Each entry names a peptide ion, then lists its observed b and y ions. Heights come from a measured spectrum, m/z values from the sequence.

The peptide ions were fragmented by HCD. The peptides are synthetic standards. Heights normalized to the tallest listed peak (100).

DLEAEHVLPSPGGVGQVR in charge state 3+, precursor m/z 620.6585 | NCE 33
175.119; 20% = y1+
229.118; 19% = b2+
274.187; 3% = y2+
358.161; 7% = b3+
385.219; 100% = y8++
397.688; 3% = b7++
428.735; 4% = y9++
459.267; 48% = y4+
477.262; 8% = y10++
558.241; 5% = b5+
558.336; 9% = y5+
615.357; 31% = y6+
672.379; 89% = y7+
695.299; 33% = b6+
769.432; 69% = y8+
794.368; 53% = b7+
816.429; 8% = y16++
856.464; 14% = y9+
907.452; 45% = b8+
953.516; 35% = y10+
1066.600; 6% = y11+
1091.537; 9% = b10+

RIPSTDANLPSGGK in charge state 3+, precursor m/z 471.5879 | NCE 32
147.113; 5% = y1+
184.126; 1% = b3++
204.134; 4% = y2+
223.124; 10% = y5++
227.642; 1% = b4++
261.156; 15% = y3+
270.192; 25% = b2+
279.666; 1% = y6++
335.680; 2% = b6++
348.188; 21% = y4+
367.245; 1% = b3+
371.198; 2% = b7++
428.220; 3% = b8++
445.241; 100% = y5+
454.277; 11% = b4+
484.762; 3% = b9++
555.325; 7% = b5+
558.325; 13% = y6+
670.352; 50% = b6+
672.367; 15% = y7+
741.389; 16% = b7+
743.405; 5% = y8+
855.432; 41% = b8+
858.432; 3% = y9+
968.516; 1% = b9+

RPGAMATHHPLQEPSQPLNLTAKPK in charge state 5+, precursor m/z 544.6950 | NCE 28
147.113; 3% = y1+
222.152; 1% = y4++
244.166; 27% = y2+
254.161; 2% = b2+
257.134; 1% = b5++
272.676; 5% = y5++
292.652; 2% = b6++
311.183; 2% = b3+
327.875; 9% = y9+++
329.218; 6% = y6++
343.176; 2% = b7++
372.261; 6% = y3+
382.220; 18% = b4+
386.240; 8% = y7++
390.538; 7% = b11+++
411.706; 3% = b8++
431.922; 30% = y12+++
433.224; 44% = b12+++
442.782; 2% = y8++
443.298; 21% = y4+
476.238; 91% = b13+++
480.235; 39% = b9++
491.308; 100% = y9++
508.589; 39% = b14+++
513.260; 9% = b5+
528.761; 7% = b10++
537.600; 44% = b15+++
544.345; 52% = y5+
555.338; 8% = y10++
580.286; 35% = b16+++
584.297; 4% = b6+
585.303; 49% = b11++
587.668; 2% = y16+++
598.854; 14% = y11++
612.637; 4% = b17+++
647.380; 75% = y12++
649.333; 42% = b12++
650.332; 14% = b18+++
657.429; 25% = y6+
685.345; 2% = b7+
688.346; 3% = b19+++
711.901; 7% = y13++
712.724; 1% = y19+++
713.854; 93% = b13++
726.041; 1% = b20+++
736.403; 1% = y20+++
762.380; 3% = b14++
771.472; 60% = y7+
775.930; 4% = y14++
805.896; 13% = b15++
822.404; 10% = b8+
869.926; 17% = b16++
884.556; 4% = y8+
959.463; 8% = b9+
981.609; 17% = y9+

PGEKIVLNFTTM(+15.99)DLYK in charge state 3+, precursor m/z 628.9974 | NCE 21
147.113; 28% = y1+
155.081; 9% = b2+
284.124; 10% = b3+
310.176; 23% = y2+
369.231; 14% = b7++
393.689; 17% = y6++
423.260; 10% = y3+
426.253; 32% = b8++
444.213; 29% = y7++
499.787; 55% = b9++
517.747; 27% = y8++
550.311; 33% = b10++
574.768; 18% = y9++
600.835; 48% = b11++
685.323; 17% = y5+
731.866; 17% = b13++
737.456; 15% = b7+
786.370; 88% = y6+
788.408; 20% = b14++
851.499; 17% = b8+
887.418; 100% = y7+
894.466; 29% = y15++
1034.486; 43% = y8+

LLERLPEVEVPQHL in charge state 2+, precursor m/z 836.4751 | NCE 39
132.102; 1% = y1+
227.175; 9% = b2+
269.161; 100% = y2+
356.218; 3% = b3+
397.219; 3% = y3+
426.253; 3% = b7++
475.787; 3% = b8++
494.272; 19% = y4+
512.319; 25% = b4+
540.308; 2% = b9++
593.341; 3% = y5+
625.403; 9% = b5+
722.456; 1% = b6+
821.452; 1% = y7+
851.499; 31% = b7+
950.567; 14% = b8+
1047.547; 1% = y9+
1079.609; 89% = b9+
1160.631; 1% = y10+
1178.678; 17% = b10+
1275.731; 1% = b11+
1403.789; 13% = b12+

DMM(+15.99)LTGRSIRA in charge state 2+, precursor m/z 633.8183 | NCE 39
246.156; 12% = y2+
247.075; 100% = b2+
301.690; 3% = y5++
330.201; 42% = y6++
359.240; 15% = y3+
380.725; 12% = y7++
394.110; 27% = b3+
437.267; 25% = y8++
446.272; 34% = y4+
576.305; 17% = y10++
589.294; 9% = b10++
659.395; 5% = y6+
760.442; 7% = y7+
873.526; 3% = y8+

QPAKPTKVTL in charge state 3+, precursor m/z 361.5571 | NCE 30
132.102; 100% = y1+
233.150; 42% = y2+
329.710; 53% = y6++
393.758; 19% = y7++
460.313; 23% = y4+
476.285; 17% = b9++
477.803; 8% = y9++
561.361; 37% = y5+
623.351; 10% = b6+
658.413; 74% = y6+

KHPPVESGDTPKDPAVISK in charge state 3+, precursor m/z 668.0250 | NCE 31
147.113; 5% = y1+
234.145; 10% = y2+
266.161; 23% = b2+
347.229; 7% = y3+
363.214; 2% = b3+
446.297; 1% = y4+
477.785; 3% = y9++
524.757; 1% = b10++
528.308; 3% = y10++
614.387; 19% = y6+
657.849; 1% = y13++
694.844; 1% = b13++
722.370; 2% = y14++
729.414; 3% = y7+
771.904; 2% = y15++
775.410; 1% = b7+
778.889; 2% = b15++
820.430; 12% = y16++
828.423; 3% = b16++
832.431; 1% = b8+
857.509; 1% = y8+
868.957; 100% = y17++
884.965; 1% = b17++
937.486; 2% = y18++
947.458; 1% = b9+
954.562; 4% = y9+
1048.506; 2% = b10+
1055.609; 3% = y10+
1227.658; 1% = y12+
1314.690; 1% = y13+

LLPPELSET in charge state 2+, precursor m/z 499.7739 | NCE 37
120.066; 100% = y1+
227.175; 26% = b2+
550.324; 9% = b5+
675.320; 6% = y6+
772.372; 36% = y7+